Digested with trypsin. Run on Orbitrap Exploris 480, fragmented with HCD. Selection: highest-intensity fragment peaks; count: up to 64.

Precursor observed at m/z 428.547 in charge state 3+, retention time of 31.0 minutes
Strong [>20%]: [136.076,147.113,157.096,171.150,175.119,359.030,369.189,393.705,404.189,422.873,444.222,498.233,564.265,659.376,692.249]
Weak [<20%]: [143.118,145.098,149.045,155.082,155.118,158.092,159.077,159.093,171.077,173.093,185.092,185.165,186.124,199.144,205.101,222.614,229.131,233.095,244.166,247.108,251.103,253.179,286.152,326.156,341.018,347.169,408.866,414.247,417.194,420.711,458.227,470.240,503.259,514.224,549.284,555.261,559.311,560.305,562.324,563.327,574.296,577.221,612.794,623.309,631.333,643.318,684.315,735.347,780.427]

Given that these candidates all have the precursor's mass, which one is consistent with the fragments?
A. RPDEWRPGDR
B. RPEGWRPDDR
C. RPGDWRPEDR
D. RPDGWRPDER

A, peptide RPDEWRPGDR. Count the b and y ions that match: 12 for A, 3 for B, 3 for C and 5 for D.

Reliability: 0.99
Matched peaks: y1+ at 175.119; y3+ at 347.169; y4+ at 444.222; y4++ at 222.614; y6++ at 393.705; y7++ at 458.227; y9++ at 564.265; b3+ at 369.189; b4+ at 498.233; b5+ at 684.315; b6++ at 420.711; b9++ at 555.261; y1-NH3+ at 158.092; a4+ at 470.240; p-NH3+++ at 422.873; Imm-W at 159.093
Likely also present: SPEKPVAAVGGDR (3+, m/z 428.23): b2+ at 185.092; y4+ at 404.189; y5+ at 503.259; y6+ at 574.296; b8+ at 780.427